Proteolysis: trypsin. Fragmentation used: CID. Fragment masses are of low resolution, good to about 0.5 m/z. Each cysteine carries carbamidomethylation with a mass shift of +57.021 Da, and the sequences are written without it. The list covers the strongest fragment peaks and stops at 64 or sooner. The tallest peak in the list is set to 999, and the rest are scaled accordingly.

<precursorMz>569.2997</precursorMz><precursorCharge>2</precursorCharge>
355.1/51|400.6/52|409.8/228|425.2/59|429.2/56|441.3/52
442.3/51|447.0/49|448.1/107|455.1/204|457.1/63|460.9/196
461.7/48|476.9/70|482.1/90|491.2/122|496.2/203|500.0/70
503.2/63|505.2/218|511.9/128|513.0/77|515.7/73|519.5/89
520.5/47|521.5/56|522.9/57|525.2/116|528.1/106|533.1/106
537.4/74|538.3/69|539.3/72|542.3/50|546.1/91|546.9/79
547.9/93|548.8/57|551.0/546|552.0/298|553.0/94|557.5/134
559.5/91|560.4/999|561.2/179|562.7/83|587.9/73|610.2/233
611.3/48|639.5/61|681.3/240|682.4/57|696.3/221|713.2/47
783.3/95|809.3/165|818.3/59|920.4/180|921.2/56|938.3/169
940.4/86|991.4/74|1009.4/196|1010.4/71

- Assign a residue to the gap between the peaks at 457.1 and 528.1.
  The gap comes to 71.0. The residue that fits is alanine (A), residue mass 71.0.

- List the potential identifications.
  VGYHAGQHIR (prob. 99%)

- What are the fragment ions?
  - p-H2O++, 560.4
- y(6), 681.3
- y(5), 610.2
- y(7)++, 409.8
- b(7)-NH3, 696.3
- y(8)++, 491.2
- b(5), 528.1
- b(4), 457.1
- y(7), 818.3
- y(3), 425.2
- y(6) iso1, 682.4
- a(4), 429.2
- y(5) iso1, 611.3
- b(7), 713.2

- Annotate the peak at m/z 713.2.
  The peak at m/z 713.2 is assigned to b(7), which represents the first 7 residues (VGYHAGQ), charge 1+.